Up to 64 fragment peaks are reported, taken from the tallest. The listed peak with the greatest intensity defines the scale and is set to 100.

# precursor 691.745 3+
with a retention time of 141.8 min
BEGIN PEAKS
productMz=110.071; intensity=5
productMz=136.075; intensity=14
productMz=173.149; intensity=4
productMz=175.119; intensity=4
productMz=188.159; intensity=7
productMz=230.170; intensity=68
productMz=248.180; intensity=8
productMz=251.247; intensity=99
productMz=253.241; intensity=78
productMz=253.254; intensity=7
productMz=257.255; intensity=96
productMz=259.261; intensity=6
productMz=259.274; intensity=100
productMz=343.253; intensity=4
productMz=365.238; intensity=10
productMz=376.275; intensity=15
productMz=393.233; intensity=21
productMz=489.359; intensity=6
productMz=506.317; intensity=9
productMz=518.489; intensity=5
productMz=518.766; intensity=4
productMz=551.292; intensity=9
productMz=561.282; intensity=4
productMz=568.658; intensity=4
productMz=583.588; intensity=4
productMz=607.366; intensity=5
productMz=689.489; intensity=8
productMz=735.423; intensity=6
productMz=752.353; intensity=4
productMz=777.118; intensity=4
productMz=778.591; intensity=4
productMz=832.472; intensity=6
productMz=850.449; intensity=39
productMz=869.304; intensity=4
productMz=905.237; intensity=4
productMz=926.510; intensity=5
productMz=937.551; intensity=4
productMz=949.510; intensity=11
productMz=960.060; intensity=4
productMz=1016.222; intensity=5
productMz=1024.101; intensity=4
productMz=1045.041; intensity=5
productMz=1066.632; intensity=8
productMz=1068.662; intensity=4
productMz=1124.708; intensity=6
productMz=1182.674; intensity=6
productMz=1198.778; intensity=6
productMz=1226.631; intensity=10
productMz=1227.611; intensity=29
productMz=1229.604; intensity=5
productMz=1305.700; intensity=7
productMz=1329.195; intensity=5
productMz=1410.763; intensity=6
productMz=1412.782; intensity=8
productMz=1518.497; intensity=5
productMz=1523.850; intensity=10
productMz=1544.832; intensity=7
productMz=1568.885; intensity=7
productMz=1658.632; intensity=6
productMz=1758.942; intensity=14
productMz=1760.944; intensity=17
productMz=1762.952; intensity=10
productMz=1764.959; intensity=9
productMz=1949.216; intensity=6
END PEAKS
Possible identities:
  [+229.1629]-YLTQDVYDK[+229.1629]LK[+229.1629] (confidence 80%)
  [+229.1629]-YITQDVYDK[+229.1629]LK[+229.1629] (confidence 20%)
Measured neutral mass: 2072.213 Da
Peaks accounted for, assuming the first: 230.170 -> whole tag, 850.449 -> b5, 1227.611 -> b8, 393.233 -> b1, 376.275 -> y1, 136.075 -> imm(Y), 949.510 -> b6, 365.238 -> a1, 506.317 -> b2, 489.359 -> y2, 1124.708 -> y5, 735.423 -> b4, 607.366 -> b3

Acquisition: Material from Mytilus galloprovincialis was analysed. Sample details: run type: fraction series; material: gills; mixed conditions: control, solvent control (acetone) and TDCPP 10 µg/L at 7 and 28 days; extract: high pH reversed-phase peptide fraction; fraction: fraction 6. Protease: trypsin. The data come from LTQ Orbitrap Elite.